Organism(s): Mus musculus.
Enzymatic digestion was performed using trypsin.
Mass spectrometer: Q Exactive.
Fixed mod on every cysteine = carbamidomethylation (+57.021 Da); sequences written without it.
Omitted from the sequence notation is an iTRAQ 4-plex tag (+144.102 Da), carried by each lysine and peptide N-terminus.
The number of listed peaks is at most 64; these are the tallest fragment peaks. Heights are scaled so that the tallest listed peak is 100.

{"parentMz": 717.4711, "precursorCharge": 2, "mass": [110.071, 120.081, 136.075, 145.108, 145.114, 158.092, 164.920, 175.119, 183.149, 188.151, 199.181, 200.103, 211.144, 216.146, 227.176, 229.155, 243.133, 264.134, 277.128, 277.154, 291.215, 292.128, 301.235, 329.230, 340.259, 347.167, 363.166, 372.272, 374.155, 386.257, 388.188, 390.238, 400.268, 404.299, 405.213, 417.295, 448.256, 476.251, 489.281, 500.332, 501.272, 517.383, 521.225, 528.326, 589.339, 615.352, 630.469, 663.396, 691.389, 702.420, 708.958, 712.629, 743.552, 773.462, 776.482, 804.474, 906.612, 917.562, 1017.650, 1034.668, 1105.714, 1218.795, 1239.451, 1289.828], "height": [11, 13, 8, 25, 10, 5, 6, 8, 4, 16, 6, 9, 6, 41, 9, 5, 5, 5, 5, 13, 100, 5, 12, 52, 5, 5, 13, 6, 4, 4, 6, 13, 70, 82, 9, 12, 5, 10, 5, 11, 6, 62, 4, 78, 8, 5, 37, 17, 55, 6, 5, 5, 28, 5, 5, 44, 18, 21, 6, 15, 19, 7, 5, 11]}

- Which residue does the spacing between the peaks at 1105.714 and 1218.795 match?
  Here the gap is 113.081, a match for leucine or isoleucine (L/I) with its residue mass of 113.084.

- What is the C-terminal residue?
  It is lysine (K).

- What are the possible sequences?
  ALAQYLLLLK (very high)

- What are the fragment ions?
  291.215  y1
404.299  y2
528.326  b4
400.268  b3
517.383  y3
691.389  b5
329.230  b2
804.474  b6
216.146  b1
630.469  y4
743.552  y5
145.108  tag ion
917.562  b7
1105.714  y8
906.612  y6
663.396  a5
188.151  a1
1034.668  y7
277.154  internal-YL
390.238  internal-YLL
363.166  internal-AQY
301.235  a2
500.332  a4
476.251  internal-LAQY
200.103  internal-AQ
227.176  internal-LL
405.213  internal-QYL
136.075  immonium Y
1218.795  y9
199.181  internal-LL-CO
1017.650  y7-NH3
776.482  a6
340.259  internal-LLL
708.958  p-NH3^2
264.134  internal-QY-CO
292.128  internal-QY

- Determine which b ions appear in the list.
  b1, b2, b3, b4, b5, b6 and b7.